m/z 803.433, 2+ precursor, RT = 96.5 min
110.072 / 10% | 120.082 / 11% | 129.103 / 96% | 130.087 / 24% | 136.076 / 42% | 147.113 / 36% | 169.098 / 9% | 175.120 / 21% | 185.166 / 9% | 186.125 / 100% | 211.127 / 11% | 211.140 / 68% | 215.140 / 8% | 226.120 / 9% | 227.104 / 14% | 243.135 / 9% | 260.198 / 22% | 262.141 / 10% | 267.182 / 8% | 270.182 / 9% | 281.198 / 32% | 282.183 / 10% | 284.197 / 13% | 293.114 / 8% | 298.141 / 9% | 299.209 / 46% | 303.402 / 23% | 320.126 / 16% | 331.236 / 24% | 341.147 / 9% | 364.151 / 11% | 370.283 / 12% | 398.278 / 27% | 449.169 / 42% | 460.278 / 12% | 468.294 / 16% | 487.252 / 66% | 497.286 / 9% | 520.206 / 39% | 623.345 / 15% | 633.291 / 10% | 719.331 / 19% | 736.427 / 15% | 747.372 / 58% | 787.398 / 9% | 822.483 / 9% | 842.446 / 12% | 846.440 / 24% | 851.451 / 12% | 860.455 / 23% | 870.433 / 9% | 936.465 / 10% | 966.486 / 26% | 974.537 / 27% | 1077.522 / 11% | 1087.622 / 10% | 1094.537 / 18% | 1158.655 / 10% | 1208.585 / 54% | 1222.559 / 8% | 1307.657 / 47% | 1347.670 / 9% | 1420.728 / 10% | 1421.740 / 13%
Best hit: GKIVNQDDLYEALK
Assignment confidence: 99%
Modifications: none; Chemical formula: C71H116N18O24; Theoretical neutral mass: 1604.8410 Da; Matched intensity: 53%; Order not shown by the fragments: G1-K2
Labelled peaks: 147.113 [y_1]; 260.198 [y_2]; 331.236 [y_3]; 460.278 [y_4]; 623.345 [y_5]; 736.427 [y_6]; 851.451 [y_7]; 966.486 [y_8]; 1094.537 [y_9]; 1208.585 [y_10]; 1307.657 [y_11]; 1420.728 [y_12]; 186.125 [b_2]; 299.209 [b_3]; 398.278 [b_4]; 870.433 [b_8]; 129.103 [y_1-H2O]; 130.087 [y_1-NH3]; 1077.522 [y_9-NH3]; 169.098 [b_2-NH3]; 281.198 [b_3-H2O]; 282.183 [b_3-NH3]; 370.283 [a_4]; 842.446 [a_8]; 293.114 [int(YE)]; 364.151 [int(YEA)]; 136.076 [immonium Y]; 1421.740 [y_12+i]

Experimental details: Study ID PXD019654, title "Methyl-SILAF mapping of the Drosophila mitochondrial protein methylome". Sample source (organism): Drosophila melanogaster. The digest was prepared with trypsin. Tandem mass spectra were obtained by HCD.